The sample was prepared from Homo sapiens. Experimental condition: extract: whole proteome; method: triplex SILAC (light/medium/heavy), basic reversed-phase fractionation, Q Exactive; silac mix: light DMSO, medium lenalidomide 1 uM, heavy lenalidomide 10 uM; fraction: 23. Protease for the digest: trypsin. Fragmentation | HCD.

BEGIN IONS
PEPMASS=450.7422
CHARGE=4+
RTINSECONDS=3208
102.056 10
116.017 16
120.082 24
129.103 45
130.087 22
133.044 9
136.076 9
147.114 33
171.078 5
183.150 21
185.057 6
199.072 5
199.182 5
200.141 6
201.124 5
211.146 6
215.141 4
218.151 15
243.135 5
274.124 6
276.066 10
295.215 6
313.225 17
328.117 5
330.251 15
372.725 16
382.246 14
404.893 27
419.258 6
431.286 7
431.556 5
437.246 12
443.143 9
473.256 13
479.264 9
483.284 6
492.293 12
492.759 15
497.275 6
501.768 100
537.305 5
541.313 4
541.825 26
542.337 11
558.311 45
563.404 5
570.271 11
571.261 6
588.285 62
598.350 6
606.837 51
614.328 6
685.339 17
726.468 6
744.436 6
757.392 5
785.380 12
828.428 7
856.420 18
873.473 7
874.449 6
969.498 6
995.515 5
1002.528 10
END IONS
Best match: KALC[Carbamidomethyl]DPLEEVREAAAK (99%)
Intensity explained: 67%
Assignments: 102.056: imm E; 129.103: y(1)-H2O+; 130.087: y(1)-NH3+; 133.044: imm C(cam); 147.114: y(1)+; 183.150: PL-CO internal; 200.141: b(2)+; 201.124: y(2)-NH3+; 211.146: PL internal; 215.141: LE-CO internal; 218.151: y(2)+; 243.135: LE internal; 274.124: LC[Carbamidomethyl] internal; 276.066: C[Carbamidomethyl]D internal; 295.215: b(3)-H2O+; 313.225: b(3)+; 372.725: y(7)++; 404.893: y(11)+++; 437.246: y(8)++; 473.256: b(4)+; 492.759: y(9)-H2O++; 501.768: y(9)++; 558.311: y(10)++; 570.271: b(5)-H2O+; 571.261: b(5)-NH3+; 588.285: b(5)+; 606.837: y(11)++; 685.339: b(6)+; 744.436: y(7)+; 1002.528: y(9)+